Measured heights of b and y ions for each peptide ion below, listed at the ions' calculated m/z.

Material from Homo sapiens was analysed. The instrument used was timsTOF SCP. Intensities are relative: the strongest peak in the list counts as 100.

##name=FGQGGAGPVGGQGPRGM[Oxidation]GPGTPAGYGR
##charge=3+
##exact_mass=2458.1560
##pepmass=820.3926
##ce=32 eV
Ion m/z|I [%]|label
1035.500|100|y23(2+)
1064.011|87|y24(2+)
390.177|74|b4
518.236|68|b6
1006.990|66|y22(2+)
695.338|56|y14(2+)
771.378|56|b9
971.471|56|y21(2+)
844.900|53|y18(2+)
816.389|51|y17(2+)
723.849|49|y15(2+)
575.257|46|b7
333.156|44|b3
662.331|40|b15(2+)
828.400|40|b10
721.363|38|y7
778.384|32|y8
447.199|32|b5
452.225|30|y4
932.458|28|y10
620.315|27|y6
942.960|24|y20(2+)
438.222|19|y9(2+)
875.437|10|y9
1136.515|9|y12
END

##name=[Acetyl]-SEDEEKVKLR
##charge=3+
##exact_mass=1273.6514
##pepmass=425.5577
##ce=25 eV
Ion m/z|I [%]|label
515.366|100|y4
416.298|54|y3
643.461|54|y5
573.312|52|y9(2+)
374.119|47|b3
288.203|42|y2
901.547|42|y7
508.790|29|y8(2+)
END

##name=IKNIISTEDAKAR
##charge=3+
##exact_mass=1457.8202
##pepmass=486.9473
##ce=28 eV
Ion m/z|I [%]|label
280.661|100|y5(2+)
445.288|75|y4
495.764|59|y9(2+)
689.358|51|y6
356.229|50|b3
439.222|47|y8(2+)
990.521|45|y9
877.437|42|y8
552.306|41|y10(2+)
560.315|39|y5
543.295|32|b10(2+)
609.328|32|y11(2+)
790.405|31|y7
1103.605|31|y10
374.251|29|y3
582.397|19|b5
899.520|17|b8
END

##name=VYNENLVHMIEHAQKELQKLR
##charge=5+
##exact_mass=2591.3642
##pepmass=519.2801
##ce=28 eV
Ion m/z|I [%]|label
544.357|100|y4
521.822|75|y8(2+)
746.933|69|y12(2+)
557.341|56|y9(2+)
329.224|51|y5(2+)
416.298|47|y3
377.182|35|b3
786.483|33|y6
657.441|27|y5
1113.674|23|y9
625.870|9|y10(2+)
END

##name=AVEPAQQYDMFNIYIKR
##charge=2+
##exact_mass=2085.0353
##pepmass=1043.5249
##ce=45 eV
Ion m/z|I [%]|label
303.214|100|y2
579.361|64|y4
416.298|58|y3
397.208|52|b4
1084.597|40|y8
596.304|31|b6
806.488|29|y6
1362.688|16|y10
953.557|15|y7
724.362|7|b7
END

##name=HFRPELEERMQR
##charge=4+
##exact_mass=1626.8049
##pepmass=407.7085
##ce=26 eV
Ion m/z|I [%]|label
441.236|100|b3
434.218|99|y3
424.706|92|y6(2+)
594.296|74|y9(2+)
455.233|73|b7(2+)
334.169|66|b5(2+)
303.178|60|y2
360.185|60|y5(2+)
295.663|54|y4(2+)
1038.500|45|b8
545.769|40|y8(2+)
481.248|38|y7(2+)
538.288|8|b4
END

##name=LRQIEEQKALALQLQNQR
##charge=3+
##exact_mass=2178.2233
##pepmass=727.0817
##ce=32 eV
Ion m/z|I [%]|label
545.279|100|y4
548.809|85|b9(2+)
640.378|83|b5
834.955|79|y14(2+)
786.422|70|y6
899.506|66|y7
605.351|66|b10(2+)
817.983|64|b14(2+)
897.479|62|b7
449.243|61|b7(2+)
770.434|58|y13(2+)
303.178|57|y2
511.335|55|b4
450.257|53|y7(2+)
697.412|53|b12(2+)
270.192|51|b2
385.214|51|b6(2+)
640.870|51|b11(2+)
769.420|51|b6
1154.664|48|y10
761.441|46|b13(2+)
882.012|45|b15(2+)
256.171|43|b4(2+)
658.363|43|y5
970.543|43|y8
1025.574|43|b8
641.883|38|y11(2+)
1083.627|38|y9
417.220|33|y3
END

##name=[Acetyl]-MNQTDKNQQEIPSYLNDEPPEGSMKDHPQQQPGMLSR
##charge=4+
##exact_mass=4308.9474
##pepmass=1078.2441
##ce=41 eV
Ion m/z|I [%]|label
565.748|100|b9(2+)
571.293|95|y10(2+)
501.719|94|b8(2+)
686.812|86|b11(2+)
630.270|84|b10(2+)
1060.504|82|y19(2+)
916.467|66|y8
1239.560|57|y22(2+)
632.234|52|b5
517.208|46|b4
660.350|31|y6
END

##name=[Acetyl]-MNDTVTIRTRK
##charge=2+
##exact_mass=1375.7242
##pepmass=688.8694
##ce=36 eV
Ion m/z|I [%]|label
403.128|100|b3
288.101|72|b2
1203.680|70|y10
404.262|50|y3
704.292|47|b6
673.447|44|y5
1074.525|43|b9
973.477|40|b8
504.176|12|b4
END

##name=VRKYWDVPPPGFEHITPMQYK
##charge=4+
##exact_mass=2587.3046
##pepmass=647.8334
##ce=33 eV
Ion m/z|I [%]|label
571.311|100|b9(2+)
848.441|85|b6
310.176|79|y2
767.376|73|y6
424.724|66|b6(2+)
573.784|66|y9(2+)
474.259|62|b7(2+)
724.356|62|y12(2+)
666.328|55|y5
772.882|52|y13(2+)
821.408|50|y14(2+)
384.272|44|b3
569.275|40|y4
675.829|38|y11(2+)
522.785|34|b8(2+)
961.999|32|b16(2+)
256.177|31|b2
509.263|28|y8(2+)
786.404|18|b13(2+)
1017.519|18|y8
880.460|9|y7
547.335|8|b4
733.414|7|b5
947.510|7|b7
END

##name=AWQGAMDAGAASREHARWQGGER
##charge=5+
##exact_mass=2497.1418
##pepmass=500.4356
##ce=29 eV
Ion m/z|I [%]|label
637.291|100|b13(2+)
444.725|76|y7(2+)
386.182|65|b3
548.773|55|y9(2+)
258.124|53|b2
418.204|45|y4
443.204|42|b4
732.342|37|y6
546.263|36|y5
613.295|34|y10(2+)
480.244|26|y8(2+)
514.241|8|b5
END